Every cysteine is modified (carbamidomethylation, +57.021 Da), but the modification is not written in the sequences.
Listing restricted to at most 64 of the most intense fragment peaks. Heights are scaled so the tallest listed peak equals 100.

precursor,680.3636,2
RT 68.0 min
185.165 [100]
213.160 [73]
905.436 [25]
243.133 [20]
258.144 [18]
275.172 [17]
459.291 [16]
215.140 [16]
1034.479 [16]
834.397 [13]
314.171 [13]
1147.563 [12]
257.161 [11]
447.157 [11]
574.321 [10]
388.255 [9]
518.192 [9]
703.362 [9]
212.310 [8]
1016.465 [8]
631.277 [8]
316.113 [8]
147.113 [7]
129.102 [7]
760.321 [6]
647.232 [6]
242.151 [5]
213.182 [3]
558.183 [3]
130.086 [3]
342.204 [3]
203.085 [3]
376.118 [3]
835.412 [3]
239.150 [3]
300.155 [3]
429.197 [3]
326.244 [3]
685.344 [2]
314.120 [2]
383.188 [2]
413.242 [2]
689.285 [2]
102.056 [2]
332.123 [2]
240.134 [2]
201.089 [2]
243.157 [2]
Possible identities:
1. IVIEAMEDAIQK - 99%
Modifications: none; Calculated monoisotopic mass: 1358.7116 Da; Intensity explained: 88%; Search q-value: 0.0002; Order taken from the database: I1-V2
Peaks accounted for: {"185.165": "a2", "213.160": "b2", "905.436": "y8", "243.133": "internal-IE", "258.144": "y2-NH3", "275.172": "y2", "459.291": "y4", "215.140": "internal-IE-CO", "1034.479": "y9", "834.397": "y7", "314.171": "internal-IEA", "1147.563": "y10", "257.161": "y2-H2O", "447.157": "internal-AMED", "574.321": "y5", "388.255": "y3", "703.362": "y6", "1016.465": "y9-H2O", "316.113": "internal-EDA", "147.113": "y1", "129.102": "y1-H2O", "242.151": "internal-IQ", "130.086": "y1-NH3", "342.204": "internal-VIE", "203.085": "internal-AM", "376.118": "internal-MED", "300.155": "internal-DAI", "429.197": "internal-EDAI", "326.244": "b3", "685.344": "y6-H2O", "413.242": "internal-VIEA", "102.056": "imm E"}

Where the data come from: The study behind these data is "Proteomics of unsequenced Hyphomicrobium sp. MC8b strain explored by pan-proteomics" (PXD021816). Source species: Hyphomicrobium sp. MC8b. Conditions of this sample: strain: MC8b; material: cells; medium: mineral minimal medium; time: exponential phase; genome: PRJEB40967. For digestion, trypsin was used. The data come from Q Exactive HF.